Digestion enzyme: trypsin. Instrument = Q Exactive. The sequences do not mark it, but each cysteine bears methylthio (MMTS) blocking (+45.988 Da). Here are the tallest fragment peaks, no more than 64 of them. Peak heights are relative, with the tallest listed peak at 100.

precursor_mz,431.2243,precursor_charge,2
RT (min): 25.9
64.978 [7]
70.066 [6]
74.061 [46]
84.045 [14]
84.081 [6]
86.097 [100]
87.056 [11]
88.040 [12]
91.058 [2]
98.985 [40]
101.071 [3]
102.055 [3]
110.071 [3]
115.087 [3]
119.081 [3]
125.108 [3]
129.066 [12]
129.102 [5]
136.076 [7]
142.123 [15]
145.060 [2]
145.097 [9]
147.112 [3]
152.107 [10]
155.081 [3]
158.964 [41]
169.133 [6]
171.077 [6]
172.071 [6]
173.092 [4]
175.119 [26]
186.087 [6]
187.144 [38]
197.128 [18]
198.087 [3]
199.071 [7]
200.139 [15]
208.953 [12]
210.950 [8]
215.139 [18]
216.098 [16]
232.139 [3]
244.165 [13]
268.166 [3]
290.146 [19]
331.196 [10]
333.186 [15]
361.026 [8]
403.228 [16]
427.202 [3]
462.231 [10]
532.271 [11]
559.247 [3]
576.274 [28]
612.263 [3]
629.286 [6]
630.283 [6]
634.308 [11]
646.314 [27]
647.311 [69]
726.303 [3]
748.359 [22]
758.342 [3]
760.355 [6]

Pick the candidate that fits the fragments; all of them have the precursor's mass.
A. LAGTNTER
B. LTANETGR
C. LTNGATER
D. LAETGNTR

B

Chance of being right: 0.99
Peak labels:
y1 175.119
y2 232.139
y3 333.186
y4 462.231
y5 576.274
y6 647.311
y7 748.359
b2 215.139
y5-NH3 559.247
y6-NH3 630.283
b2-H2O 197.128
b3-H2O 268.166
a2 187.144
internal-TA-CO 145.097
internal-TA-H2O 155.081
internal-TA 173.092
internal-AN 186.087
Imm-T 74.061
Imm-E-H2O 84.045
Imm-L/I 86.097
Imm-N 87.056
Imm-E 102.055
Another precursor seems to contribute: TNNELDR (2+, m/z 431.21): b2 216.098, y2 290.146, y3 403.228, y4 532.271, y5 646.314, y6 760.355